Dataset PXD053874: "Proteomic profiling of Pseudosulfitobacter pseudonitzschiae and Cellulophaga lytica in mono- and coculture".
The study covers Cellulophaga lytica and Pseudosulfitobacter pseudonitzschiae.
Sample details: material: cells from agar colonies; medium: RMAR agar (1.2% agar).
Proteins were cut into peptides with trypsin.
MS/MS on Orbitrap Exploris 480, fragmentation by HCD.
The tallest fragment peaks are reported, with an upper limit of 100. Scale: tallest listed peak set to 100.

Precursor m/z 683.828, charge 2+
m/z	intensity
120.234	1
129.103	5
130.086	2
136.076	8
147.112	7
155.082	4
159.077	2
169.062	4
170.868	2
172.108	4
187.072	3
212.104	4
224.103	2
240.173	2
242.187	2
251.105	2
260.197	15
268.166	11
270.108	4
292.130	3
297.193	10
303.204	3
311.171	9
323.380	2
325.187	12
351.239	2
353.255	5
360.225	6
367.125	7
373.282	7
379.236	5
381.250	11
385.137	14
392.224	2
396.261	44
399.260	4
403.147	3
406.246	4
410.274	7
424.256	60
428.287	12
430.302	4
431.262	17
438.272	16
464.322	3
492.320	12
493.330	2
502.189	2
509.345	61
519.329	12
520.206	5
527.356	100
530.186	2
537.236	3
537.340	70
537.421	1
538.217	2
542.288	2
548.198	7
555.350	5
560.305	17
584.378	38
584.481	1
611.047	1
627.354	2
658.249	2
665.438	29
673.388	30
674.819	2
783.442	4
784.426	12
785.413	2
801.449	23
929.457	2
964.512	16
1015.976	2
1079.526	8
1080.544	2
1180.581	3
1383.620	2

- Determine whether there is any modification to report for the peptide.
  None to report.

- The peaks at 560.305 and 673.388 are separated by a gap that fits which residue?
  The residue matching the gap of 113.083 is leucine or isoleucine (L/I), residue mass 113.084.

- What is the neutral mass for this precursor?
  The expression (m/z − 1.00728) × 2 evaluates to 1365.641 Da.

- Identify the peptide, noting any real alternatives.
  EGTDYQLEAGGVK
Certainty: high, 99%
Other possibilities: n/a

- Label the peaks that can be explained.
  673.388 y7, 801.449 y8, 431.262 y5, 560.305 y6, 964.512 y9, 385.137 b4-H2O, 784.426 y8-NH3, 136.076 imm. Y, 548.198 b5-H2O, 147.112 y1, 360.225 y4, 129.103 y1-H2O, 783.442 y8-H2O, 169.062 b2-H2O, 270.108 b3-H2O, 1180.581 y11, 403.147 b4, 187.072 b2, 303.204 y3, 674.819 parent-H2O(2+), 159.077 a2, 392.224 y8-H2O(2+), 130.086 y1-NH3

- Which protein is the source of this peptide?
  Gliding motility-associated protein GldM (Celly_0757, F0RCB2, Cellulophaga lytica), residues 277 to 289.

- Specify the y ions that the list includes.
  y1, y3, y4, y5, y6, y7, y8, y9 and y11.